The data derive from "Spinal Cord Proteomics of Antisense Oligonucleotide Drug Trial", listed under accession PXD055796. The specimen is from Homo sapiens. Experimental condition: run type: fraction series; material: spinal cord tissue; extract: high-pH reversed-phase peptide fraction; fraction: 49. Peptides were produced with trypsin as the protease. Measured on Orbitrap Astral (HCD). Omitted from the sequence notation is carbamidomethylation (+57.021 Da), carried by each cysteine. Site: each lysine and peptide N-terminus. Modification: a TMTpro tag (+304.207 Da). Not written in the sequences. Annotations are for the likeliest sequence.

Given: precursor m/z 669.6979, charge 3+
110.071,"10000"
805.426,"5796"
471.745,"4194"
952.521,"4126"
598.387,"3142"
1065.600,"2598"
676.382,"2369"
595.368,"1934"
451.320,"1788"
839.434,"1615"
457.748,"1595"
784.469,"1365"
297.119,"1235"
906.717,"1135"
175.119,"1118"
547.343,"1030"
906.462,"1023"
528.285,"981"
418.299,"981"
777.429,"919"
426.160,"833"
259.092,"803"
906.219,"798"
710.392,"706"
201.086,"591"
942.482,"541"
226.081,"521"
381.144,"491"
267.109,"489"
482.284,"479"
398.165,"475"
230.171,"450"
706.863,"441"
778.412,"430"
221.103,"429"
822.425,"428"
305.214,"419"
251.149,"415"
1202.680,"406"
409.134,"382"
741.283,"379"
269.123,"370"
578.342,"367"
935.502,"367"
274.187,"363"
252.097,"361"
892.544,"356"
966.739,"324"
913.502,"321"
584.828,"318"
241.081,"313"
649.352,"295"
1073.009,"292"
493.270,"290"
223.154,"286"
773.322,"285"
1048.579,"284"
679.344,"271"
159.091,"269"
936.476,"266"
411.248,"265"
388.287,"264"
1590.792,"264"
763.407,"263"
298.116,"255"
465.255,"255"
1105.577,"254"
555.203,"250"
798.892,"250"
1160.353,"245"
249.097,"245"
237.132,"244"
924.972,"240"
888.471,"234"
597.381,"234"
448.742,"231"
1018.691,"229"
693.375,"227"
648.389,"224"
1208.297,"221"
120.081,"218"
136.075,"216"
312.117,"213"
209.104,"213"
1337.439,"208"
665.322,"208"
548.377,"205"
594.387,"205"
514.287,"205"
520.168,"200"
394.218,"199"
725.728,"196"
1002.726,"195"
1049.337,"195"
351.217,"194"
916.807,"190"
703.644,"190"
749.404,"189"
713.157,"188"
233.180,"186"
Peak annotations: 110.071 [H immonium], 805.426 [b4], 471.745 [b5^2], 952.521 [y8], 1065.600 [y9], 676.382 [b3], 595.368 [y5], 839.434 [y7], 175.119 [y1], 547.343 [b2], 528.285 [b6^2], 418.299 [b1], 777.429 [a4], 259.092 [internal EQ[Deamidated]], 710.392 [y6], 942.482 [b5], 267.109 [internal EH], 482.284 [y4], 706.863 [b9^2], 305.214 [whole tag], 251.149 [internal HL], 1202.680 [y10], 578.342 [y5-NH3], 935.502 [y8-NH3], 274.187 [y2], 584.828 [b7^2], 241.081 [internal EQ[Deamidated]-H2O], 649.352 [b8^2], 223.154 [internal HL-CO], 1048.579 [y9-NH3], 411.248 [y3], 763.407 [b10^2], 465.255 [y4-NH3], 249.097 [internal EH-H2O], 237.132 [internal HV], 693.375 [y6-NH3], 648.389 [a3], 209.104 [internal AH], 394.218 [y3-NH3]
Assignment: LEQ[Deamidated]EHLLEDIAHVR
Match confidence: near certain
Other candidates: nothing close
Mods: deamidation on Q3 | Molecular formula: C82[13C]7H144N22[15N]2O28 | Precursor mass error: -1.9 ppm | Intensity explained: 63% | Backbone bonds with an ion: 13 of 13 | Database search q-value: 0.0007 | Observed mass: 2006.072 Da | Residues the ladder does not order: none